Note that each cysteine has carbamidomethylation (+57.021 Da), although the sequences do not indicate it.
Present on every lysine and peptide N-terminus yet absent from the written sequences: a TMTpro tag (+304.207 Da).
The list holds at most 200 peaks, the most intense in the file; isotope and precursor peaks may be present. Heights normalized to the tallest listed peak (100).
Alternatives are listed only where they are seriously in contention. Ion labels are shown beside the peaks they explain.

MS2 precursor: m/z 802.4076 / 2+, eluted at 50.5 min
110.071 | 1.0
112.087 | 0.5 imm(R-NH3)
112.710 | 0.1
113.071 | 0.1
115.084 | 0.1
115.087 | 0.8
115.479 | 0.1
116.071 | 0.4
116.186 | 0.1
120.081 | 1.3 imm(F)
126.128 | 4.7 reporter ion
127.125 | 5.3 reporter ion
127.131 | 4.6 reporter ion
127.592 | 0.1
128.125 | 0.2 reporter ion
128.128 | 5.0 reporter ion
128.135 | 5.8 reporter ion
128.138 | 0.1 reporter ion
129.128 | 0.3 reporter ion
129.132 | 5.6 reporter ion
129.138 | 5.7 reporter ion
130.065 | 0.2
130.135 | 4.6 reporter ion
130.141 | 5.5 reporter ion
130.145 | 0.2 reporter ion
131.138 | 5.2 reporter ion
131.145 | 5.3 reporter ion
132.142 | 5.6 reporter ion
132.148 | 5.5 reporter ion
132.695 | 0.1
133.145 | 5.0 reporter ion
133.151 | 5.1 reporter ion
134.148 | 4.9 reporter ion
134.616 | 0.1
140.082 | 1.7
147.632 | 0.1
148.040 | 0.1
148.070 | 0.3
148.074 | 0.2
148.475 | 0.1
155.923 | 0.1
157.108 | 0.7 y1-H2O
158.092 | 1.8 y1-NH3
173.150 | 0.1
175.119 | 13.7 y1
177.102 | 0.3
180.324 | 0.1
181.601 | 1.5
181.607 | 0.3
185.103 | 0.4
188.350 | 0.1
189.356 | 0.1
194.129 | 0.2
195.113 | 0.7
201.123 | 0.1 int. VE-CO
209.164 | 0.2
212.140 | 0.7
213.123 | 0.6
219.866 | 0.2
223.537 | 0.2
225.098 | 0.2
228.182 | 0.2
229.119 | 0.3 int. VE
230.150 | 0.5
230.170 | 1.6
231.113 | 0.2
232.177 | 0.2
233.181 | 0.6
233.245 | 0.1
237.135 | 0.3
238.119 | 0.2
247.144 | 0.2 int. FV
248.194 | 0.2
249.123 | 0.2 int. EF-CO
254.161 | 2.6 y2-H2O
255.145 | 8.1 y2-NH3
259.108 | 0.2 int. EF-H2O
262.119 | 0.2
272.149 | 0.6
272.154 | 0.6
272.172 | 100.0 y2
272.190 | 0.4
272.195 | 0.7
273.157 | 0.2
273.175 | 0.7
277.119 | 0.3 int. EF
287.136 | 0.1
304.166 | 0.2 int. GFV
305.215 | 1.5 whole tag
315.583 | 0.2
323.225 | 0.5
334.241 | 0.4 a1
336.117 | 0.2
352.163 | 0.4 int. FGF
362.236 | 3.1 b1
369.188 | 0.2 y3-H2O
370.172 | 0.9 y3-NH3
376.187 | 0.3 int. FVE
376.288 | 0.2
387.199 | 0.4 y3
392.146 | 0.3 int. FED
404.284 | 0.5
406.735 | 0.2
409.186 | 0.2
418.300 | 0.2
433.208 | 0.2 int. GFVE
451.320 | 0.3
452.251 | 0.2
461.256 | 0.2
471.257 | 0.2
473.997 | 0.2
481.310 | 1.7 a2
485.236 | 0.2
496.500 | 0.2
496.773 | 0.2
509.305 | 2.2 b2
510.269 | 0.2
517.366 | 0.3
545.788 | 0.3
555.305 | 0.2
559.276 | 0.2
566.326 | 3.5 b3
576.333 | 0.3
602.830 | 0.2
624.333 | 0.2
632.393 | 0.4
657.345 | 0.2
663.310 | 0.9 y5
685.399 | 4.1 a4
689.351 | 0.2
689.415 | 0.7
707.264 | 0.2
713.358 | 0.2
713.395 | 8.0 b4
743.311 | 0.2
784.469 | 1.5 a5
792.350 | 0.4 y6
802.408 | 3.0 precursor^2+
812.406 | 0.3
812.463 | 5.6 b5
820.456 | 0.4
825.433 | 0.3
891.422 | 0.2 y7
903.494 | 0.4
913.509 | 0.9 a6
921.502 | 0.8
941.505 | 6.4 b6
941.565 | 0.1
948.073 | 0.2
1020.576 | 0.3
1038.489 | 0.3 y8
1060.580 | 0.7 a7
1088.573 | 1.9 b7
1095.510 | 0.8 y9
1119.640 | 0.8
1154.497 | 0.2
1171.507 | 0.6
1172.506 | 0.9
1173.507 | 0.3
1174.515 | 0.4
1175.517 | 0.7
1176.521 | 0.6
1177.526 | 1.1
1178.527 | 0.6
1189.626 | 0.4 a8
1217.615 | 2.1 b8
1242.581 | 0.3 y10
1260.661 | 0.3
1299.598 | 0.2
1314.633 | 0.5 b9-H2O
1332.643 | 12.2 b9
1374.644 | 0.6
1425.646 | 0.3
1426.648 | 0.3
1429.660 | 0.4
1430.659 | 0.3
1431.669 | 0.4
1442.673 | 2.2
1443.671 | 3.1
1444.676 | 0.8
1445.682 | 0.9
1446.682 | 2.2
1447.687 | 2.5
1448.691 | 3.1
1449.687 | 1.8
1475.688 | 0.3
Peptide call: GFGFVEFEDPR (99%)
Calculated mass: 1602.8003 Da
Cleavages seen: 10 of 10
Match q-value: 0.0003
Protein match: Serine/arginine-rich splicing factor 5 (Srsf5, O35326)
Protein positions: 38-48
Protein's organism: Mus musculus
Observed mass: 1602.801 Da
Order not shown by the fragments: none

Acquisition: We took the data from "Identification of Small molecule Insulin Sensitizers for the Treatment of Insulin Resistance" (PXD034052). The sample was prepared from Mus musculus. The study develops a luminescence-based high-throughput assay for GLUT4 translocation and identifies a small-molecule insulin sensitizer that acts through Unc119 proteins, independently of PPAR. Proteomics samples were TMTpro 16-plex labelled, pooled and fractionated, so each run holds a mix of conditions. The peptides come from proteins digested with trypsin. Which instrument and fragmentation? Orbitrap Eclipse and HCD.